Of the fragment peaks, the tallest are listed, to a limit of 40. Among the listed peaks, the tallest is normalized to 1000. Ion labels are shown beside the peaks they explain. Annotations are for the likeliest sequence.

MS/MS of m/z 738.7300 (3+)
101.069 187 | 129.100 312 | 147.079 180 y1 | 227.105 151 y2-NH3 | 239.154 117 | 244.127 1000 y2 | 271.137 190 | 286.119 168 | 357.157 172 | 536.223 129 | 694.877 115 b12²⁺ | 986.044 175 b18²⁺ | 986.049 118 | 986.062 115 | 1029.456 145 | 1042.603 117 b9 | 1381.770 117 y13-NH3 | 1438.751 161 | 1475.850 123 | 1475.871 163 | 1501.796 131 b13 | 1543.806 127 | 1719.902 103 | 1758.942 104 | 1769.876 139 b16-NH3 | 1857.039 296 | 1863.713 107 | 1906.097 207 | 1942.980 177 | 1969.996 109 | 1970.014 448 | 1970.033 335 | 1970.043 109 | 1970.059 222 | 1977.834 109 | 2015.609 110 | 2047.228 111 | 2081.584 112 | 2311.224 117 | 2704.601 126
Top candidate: KMRMATPLLM(+15.99)QALPMGALPQ
Probability: 0.85
Could also be: n/a
Precursor mass error: +5.6 ppm
Share of listed intensity explained: 29%
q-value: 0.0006
Source protein: HLA class II histocompatibility antigen gamma chain (CD74, P04233)
Position in protein: 106-125

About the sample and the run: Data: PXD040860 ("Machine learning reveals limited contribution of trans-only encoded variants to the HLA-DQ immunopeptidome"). Sampled organism(s): Homo sapiens. Sample details: run type: fraction series; strain: IHW09023; material: HLA-homozygous B lymphoblastoid cells; medium: RPMI with 15% fetal bovine serum and sodium pyruvate; extract: HLA-DQ-bound peptides (SPVL3 antibody affinity eluate); fraction: RP-HPLC fraction 26. No protease step here; the peptides were measured undigested. Measured on TripleTOF 5600.